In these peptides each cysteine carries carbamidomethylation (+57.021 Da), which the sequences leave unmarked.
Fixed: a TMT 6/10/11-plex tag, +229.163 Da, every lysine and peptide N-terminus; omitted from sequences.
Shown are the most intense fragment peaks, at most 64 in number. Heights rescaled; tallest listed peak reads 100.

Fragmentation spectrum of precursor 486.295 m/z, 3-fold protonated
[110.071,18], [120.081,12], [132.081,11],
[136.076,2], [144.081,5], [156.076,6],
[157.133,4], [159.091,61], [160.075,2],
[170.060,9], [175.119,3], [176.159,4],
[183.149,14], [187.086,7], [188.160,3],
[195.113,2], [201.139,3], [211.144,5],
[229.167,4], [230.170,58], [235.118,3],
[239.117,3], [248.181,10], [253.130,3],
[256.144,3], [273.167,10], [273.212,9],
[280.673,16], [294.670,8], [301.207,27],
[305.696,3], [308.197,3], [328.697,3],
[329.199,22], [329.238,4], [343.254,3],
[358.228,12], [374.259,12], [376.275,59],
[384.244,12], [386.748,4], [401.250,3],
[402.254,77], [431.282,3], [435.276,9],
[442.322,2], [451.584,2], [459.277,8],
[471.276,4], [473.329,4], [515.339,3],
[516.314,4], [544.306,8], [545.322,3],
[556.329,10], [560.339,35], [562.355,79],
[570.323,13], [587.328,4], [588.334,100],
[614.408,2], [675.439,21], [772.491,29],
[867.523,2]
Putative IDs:
#1 ATWPPLWK (confidence 0.99)
Modifications: only the fixed ones; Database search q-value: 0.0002; Source protein: Glutathione S-transferase rho (LOC102075633, A0A669E3P7); Residues: 212-219; Species: Oreochromis niloticus; Order not shown by the fragments: none
Annotated peaks: 159.091 [immonium W], 183.149 [int. PL-28], 195.113 [int. PP], 211.144 [int. PL], 230.170 [cleaved tag], 273.167 [y(2)-17(2+)], 273.212 [a(1)], 301.207 [b(1)], 308.197 [int. PPL], 374.259 [a(2)], 376.275 [y(1)], 384.244 [b(2)-18], 386.748 [y(4)(2+)], 402.254 [b(2)], 435.276 [y(5)(2+)], 545.322 [y(2)-17], 560.339 [a(3)], 562.355 [y(2)], 570.323 [b(3)-18], 588.334 [b(3)], 675.439 [y(3)], 772.491 [y(4)]

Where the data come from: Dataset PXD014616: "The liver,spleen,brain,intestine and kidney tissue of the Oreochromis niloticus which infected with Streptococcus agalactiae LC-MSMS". Material from Oreochromis niloticus niloticus was analysed. Sample conditions: fraction: 10. Digestion protease: trypsin. Data were collected with HCD fragmentation on Q Exactive.